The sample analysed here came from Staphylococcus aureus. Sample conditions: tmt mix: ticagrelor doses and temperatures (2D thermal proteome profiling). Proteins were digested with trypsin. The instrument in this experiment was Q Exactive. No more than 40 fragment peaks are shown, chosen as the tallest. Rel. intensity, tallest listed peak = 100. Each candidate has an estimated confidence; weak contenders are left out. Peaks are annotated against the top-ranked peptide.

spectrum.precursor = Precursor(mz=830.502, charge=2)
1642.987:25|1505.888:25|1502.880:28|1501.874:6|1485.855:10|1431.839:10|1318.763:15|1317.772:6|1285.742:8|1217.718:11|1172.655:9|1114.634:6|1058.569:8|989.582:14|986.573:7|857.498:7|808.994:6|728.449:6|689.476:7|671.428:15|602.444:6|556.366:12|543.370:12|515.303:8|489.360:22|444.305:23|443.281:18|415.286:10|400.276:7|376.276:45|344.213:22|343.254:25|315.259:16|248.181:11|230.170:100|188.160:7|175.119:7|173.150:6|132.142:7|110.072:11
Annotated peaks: 376.276: y1 +K[TMT6plex] | 489.360: y2 +L | 602.444: y3 +I | 689.476: y4 +S | 989.582: y7 +GEN | 343.254: b1 +[TMT6plex]-L | 444.305: b2 +T | 543.370: b3 +V | 671.428: b4 +Q | 728.449: b5 +G | 857.498: b6 +E | 1058.569: b8 +NS | 315.259: a1 | 230.170: intact tag
Leading candidate: [TMT6plex]-LTVQGENSILK[TMT6plex] (very strong)
Mods: a TMT 6/10/11-plex tag on the N-terminus and a TMT 6/10/11-plex tag on K11 | Formula: C68[13C]8H132N16[15N]2O22 | Theoretical neutral mass: 1658.9973 Da | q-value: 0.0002 | Observed mass: 1658.989 Da | Stretches of unproven order: none